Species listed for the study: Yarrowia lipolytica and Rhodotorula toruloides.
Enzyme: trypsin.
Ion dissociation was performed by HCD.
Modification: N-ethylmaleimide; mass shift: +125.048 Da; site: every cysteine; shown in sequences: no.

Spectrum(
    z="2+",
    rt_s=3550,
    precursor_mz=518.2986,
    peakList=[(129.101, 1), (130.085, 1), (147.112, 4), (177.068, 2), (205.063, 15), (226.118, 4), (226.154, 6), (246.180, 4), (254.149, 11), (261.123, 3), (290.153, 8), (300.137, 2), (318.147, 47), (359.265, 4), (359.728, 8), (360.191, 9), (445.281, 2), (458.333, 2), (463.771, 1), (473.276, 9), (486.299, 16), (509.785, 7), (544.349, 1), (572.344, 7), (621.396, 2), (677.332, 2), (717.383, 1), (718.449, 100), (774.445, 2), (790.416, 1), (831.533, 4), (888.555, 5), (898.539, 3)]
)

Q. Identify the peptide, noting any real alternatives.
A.
* M(ox)GIPYVIVK: 99%

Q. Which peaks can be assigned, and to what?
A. {"y1-H2O": 129.101, "y1-NH3": 130.085, "y1": 147.112, "a2": 177.068, "b2": 205.063, "y2": 246.180, "b3-CH4SO": 254.149, "int PY": 261.123, "a3": 290.153, "b3-H2O": 300.137, "b3": 318.147, "y3": 359.265, "y6(2+)": 359.728, "int PYV": 360.191, "y4": 458.333, "int IPYV": 473.276, "parent-CH4SO(2+)": 486.299, "parent-NH3(2+)": 509.785, "int PYVIV": 572.344, "y5": 621.396, "b6": 677.332, "y6": 718.449, "b7": 790.416, "y7": 831.533, "y8": 888.555}

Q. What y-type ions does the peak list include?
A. y1, y2, y3, y4, y5, y6, y7 and y8.

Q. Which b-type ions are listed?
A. b2, b3, b6 and b7.

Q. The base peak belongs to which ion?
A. You are looking at y6 at m/z 718.449, which corresponds to the last 6 residues (PYVIVK), charge 1+.

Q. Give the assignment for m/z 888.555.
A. For m/z 888.555, the assignment is y8: the last 8 residues (GIPYVIVK), charge 1+.